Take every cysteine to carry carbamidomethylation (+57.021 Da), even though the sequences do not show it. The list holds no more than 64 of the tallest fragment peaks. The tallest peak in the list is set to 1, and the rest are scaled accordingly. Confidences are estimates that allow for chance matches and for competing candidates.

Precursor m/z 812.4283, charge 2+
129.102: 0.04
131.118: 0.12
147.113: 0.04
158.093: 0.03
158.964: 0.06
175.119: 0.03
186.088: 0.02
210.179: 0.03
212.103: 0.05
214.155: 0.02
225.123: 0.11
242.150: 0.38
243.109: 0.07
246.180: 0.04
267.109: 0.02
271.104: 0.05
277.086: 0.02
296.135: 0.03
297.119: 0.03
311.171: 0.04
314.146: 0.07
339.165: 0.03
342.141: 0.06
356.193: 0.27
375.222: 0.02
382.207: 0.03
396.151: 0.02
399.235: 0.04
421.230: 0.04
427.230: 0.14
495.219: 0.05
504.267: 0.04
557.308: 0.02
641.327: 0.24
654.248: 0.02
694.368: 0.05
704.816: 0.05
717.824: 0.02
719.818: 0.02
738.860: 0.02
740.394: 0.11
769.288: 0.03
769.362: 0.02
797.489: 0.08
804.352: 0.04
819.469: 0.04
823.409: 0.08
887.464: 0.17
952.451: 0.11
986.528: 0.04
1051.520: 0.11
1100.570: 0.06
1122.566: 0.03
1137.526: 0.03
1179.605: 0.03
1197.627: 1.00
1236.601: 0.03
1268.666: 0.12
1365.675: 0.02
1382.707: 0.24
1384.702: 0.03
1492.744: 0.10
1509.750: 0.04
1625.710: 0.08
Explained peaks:
  147.113 y1 +K
  246.180 y2 +V
  375.222 y3 +E
  504.267 y4 +E
  641.327 y5 +H
  740.394 y6 +V
  887.464 y7 +F
  986.528 y8 +V
  1100.570 y9 +N
  1197.627 y10 +P
  1268.666 y11 +A
  1382.707 y12 +N
  242.150 b2 +IQ
  356.193 b3 +N
  427.230 b4 +A
  129.102 y1-H2O
  1179.605 y10-H2O
  1365.675 y12-NH3
  1492.744 y13-H2O
  225.123 b2-NH3
  339.165 b3-NH3
  214.155 a2
  399.235 a4
  158.093 int. NA-CO
  186.088 int. NA
  212.103 int. PN
  243.109 int. QN
  267.109 int. HE
  311.171 int. PNV
  314.146 int. QNA
  382.207 int. APNV
  396.151 int. HEE
  495.219 int. VHEE
  557.308 int. PNVFV
  694.368 int. PNVFVH
Peptide candidates:
* IQNAPNVFVHEEVK	very high, 99%
Modifications: none; Monoisotopic mass: 1622.8417 Da; Precursor mass error: +0.2 ppm; Matched intensity: 74%; Backbone bonds with an ion: 12 of 13; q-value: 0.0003; Organism: Nitrososphaera viennensis; Stretches of unproven order: I1-Q2

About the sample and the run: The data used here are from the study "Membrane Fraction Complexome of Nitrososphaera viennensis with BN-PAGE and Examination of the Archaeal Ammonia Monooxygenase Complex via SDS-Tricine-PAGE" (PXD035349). Sampled organism(s): Nitrososphaera viennensis EN76. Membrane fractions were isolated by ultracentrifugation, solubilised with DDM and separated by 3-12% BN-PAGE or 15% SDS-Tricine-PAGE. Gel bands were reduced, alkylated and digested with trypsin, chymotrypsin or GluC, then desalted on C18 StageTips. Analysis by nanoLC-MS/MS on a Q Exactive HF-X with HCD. Conditions of this sample: strain: EN76; material: membrane fraction; medium: freshwater medium with ammonium chloride and pyruvate; setting: continuous bioreactor culture; extract: n-dodecyl-beta-D-maltoside solubilised membrane proteins, gel bands. Proteolysis: trypsin. Fragment peaks have been charge-reduced to 1+ wherever their charge could be determined.